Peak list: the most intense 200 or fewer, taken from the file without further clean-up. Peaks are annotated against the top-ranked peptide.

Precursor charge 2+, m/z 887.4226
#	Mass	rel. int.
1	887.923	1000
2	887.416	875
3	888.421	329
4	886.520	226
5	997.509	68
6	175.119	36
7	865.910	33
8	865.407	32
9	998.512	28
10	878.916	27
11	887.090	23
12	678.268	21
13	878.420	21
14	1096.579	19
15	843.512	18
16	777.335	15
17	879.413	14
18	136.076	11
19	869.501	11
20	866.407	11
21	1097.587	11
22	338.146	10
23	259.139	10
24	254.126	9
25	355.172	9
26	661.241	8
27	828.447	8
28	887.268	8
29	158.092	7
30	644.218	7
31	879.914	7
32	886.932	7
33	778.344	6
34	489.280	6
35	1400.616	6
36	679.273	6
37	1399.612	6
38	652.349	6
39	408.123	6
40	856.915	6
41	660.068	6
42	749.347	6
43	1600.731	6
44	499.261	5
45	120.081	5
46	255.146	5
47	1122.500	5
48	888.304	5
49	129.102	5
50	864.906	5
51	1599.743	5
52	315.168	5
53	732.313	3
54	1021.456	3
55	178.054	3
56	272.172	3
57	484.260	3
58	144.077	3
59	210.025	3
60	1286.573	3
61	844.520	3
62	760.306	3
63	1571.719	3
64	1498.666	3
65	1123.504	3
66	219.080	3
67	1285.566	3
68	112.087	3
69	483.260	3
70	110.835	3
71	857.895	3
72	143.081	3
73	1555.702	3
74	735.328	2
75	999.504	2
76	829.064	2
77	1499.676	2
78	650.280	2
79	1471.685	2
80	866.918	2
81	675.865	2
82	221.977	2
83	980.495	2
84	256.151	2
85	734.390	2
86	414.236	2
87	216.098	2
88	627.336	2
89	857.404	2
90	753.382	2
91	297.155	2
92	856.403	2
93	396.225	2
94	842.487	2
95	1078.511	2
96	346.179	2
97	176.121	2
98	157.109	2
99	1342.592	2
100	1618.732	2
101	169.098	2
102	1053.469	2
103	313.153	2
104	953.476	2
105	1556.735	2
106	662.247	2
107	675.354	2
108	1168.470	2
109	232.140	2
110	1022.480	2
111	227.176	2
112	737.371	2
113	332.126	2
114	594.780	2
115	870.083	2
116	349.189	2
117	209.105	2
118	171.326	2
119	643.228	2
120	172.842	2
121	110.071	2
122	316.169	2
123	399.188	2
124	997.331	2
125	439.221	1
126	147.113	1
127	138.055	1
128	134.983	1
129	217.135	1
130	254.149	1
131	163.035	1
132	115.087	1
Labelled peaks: y1 +R 175.119 | y5 489.280 | y6 +Y 652.349 | y7 +T 753.382 | y9 +PF 997.509 | y9++ 499.261 | y10 +V 1096.579 | y13++ +TNR 734.390 | b3 +C[+39.9949]YT 408.123 | b5 +NR 678.268 | b6 +V 777.335 | b8 +PF 1021.456 | b9 +T 1122.500 | b10 +Y 1285.566 | b11 +G 1342.592 | b12 +G 1399.612 | b13 +V 1498.666 | b14 +T 1599.743 | y1-H2O 157.109 | y1-NH3 158.092 | y2-NH3 259.139 | y9-NH3 980.495 | y12-NH3++ 675.354 | b5-NH3 661.241 | b6-NH3 760.306 | precursor-H2O++ 878.420 | precursor-NH3++ 878.916 | int. TN 216.098 | int. GGVT 315.168 | int. PFT 346.179 | R-NH3 immonium 112.087 | F immonium 120.081 | Y immonium 136.076 | y1 M+1 176.121 | int. GGVT M+1 316.169 | b5-NH3 M+1 662.247 | b5 M+1 679.273 | b6 M+1 778.344 | precursor-NH3++ M+1 879.413 | precursor-NH3++ M+2 879.914 | y9 M+1 998.512 | y10 M+1 1097.587 | b9 M+1 1123.504 | b10 M+1 1286.573 | b12 M+1 1400.616 | b13 M+1 1499.676
ID: C[+39.9949]YTNRVPFTYGGVTR
Match probability: 0.75
Lower-ranked matches: none close

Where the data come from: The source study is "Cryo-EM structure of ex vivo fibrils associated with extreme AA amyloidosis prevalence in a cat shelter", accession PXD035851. The origin of the sample is Felis catus. The sample: strain: domestic short hair; material: kidney; health: AA amyloidosis with renal failure; setting: animal shelter. Proteins were proteolysed with trypsin. Fragmentation: HCD; instrument: Q Exactive.